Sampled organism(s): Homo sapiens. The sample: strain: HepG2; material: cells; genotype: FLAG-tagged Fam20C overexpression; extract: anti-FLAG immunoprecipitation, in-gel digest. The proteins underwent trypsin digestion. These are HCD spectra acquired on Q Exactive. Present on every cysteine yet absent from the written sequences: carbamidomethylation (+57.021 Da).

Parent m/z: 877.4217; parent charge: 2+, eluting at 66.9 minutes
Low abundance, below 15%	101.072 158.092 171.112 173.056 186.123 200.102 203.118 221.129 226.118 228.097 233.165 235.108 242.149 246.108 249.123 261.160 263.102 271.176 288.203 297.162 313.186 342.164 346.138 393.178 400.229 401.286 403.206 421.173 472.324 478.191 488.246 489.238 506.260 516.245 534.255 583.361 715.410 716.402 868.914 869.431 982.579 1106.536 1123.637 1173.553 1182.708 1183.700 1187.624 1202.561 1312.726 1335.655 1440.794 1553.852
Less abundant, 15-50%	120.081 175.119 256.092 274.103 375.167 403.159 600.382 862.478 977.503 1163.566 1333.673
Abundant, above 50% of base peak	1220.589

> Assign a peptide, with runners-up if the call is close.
{"GDTFLGGEDFDQALLR": 0.99}

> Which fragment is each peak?
175.119	y1
288.203	y2
401.286	y3
472.324	y4
600.382	y5
715.410	y6
862.478	y7
977.503	y8
1163.566	y10
1220.589	y11
1333.673	y12
173.056	b2
274.103	b3
421.173	b4
534.255	b5
158.092	y1-NH3
271.176	y2-NH3
583.361	y5-NH3
256.092	b3-H2O
403.159	b4-H2O
516.245	b5-H2O
246.108	a3
393.178	a4
506.260	a5
868.914	precursor-NH3 2+
171.112	internal-LG
200.102	internal-QA
221.129	internal-TF-CO
233.165	internal-FL-CO
235.108	internal-DF-CO
249.123	internal-TF
261.160	internal-FL
263.102	internal-DF
313.186	internal-QAL
101.072	imm Q
120.081	imm F

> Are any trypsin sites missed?
No, none.

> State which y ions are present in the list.
y1, y2, y3, y4, y5, y6, y7, y8, y10, y11 and y12.

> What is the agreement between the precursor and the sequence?
theoretical_mz=877.4232; error=-1.7 ppm.